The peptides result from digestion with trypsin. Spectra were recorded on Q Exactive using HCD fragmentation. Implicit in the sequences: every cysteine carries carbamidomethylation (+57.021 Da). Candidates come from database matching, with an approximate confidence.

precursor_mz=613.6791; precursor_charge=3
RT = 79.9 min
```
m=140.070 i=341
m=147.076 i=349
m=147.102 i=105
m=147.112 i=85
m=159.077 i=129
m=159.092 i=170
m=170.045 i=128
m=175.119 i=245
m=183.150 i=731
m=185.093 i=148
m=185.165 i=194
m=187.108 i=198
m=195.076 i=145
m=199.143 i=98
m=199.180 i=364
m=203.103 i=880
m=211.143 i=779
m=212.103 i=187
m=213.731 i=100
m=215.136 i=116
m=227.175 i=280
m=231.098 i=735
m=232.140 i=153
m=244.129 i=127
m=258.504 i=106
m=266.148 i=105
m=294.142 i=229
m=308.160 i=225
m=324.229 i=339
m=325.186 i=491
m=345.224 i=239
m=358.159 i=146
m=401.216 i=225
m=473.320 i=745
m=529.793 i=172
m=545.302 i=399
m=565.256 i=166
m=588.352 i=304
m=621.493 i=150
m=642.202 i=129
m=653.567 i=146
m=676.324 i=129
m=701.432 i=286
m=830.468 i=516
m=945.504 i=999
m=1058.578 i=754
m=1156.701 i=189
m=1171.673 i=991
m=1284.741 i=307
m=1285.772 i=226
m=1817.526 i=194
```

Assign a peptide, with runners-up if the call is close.
- TENPLILIDEIDKIGR | 99%

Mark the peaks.
175.119 -> y1, 183.150 -> internal PL-CO, 199.180 -> internal LI-CO, 203.103 -> a2, 211.143 -> internal PL, 212.103 -> internal NP, 227.175 -> internal LI, 231.098 -> b2, 232.140 -> y2, 244.129 -> internal DK, 324.229 -> internal PLI, 325.186 -> internal NPL, 345.224 -> y3, 358.159 -> internal IDE, 473.320 -> y4, 529.793 -> y9++, 588.352 -> y5, 701.432 -> y6, 830.468 -> y7, 945.504 -> y8, 1058.578 -> y9, 1171.673 -> y10, 1284.741 -> y11